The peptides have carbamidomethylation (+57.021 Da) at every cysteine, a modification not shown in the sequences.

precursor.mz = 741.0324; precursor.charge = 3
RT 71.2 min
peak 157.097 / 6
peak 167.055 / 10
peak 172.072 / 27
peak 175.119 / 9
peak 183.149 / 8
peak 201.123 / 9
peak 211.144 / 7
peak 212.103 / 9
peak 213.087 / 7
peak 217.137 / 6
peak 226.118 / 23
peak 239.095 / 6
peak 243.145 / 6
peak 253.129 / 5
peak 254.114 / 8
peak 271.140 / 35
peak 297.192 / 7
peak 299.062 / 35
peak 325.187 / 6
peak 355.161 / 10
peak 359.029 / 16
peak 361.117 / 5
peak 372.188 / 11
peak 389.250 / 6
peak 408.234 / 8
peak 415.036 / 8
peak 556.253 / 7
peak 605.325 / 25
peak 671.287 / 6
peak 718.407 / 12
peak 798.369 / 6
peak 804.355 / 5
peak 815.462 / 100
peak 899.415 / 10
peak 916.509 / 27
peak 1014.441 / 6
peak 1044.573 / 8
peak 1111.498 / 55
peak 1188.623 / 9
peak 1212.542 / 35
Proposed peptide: VGSVTCEATQGSQTPLSETLR
Confidence: very strong
Precursor mass error: +2.8 ppm; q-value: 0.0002
Assignments:
y7	815.462
y8	916.509
y5	605.325
b3-H2O	226.118
y6	718.407
internal-VT	201.123
y1	175.119
y11	1188.623
internal-PL-CO	183.149
y7++	408.234
y9	1044.573
internal-PL	211.144
y3	389.250
b4-H2O	325.187
b2	157.097
b8	804.355
internal-CEA	361.117

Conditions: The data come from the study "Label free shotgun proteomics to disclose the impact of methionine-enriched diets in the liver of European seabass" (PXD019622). Taxonomy: Dicentrarchus labrax. Recorded for this sample: material: liver; time: 85 days of feeding. Cleaved with trypsin. What were the spectra measured on? Q Exactive.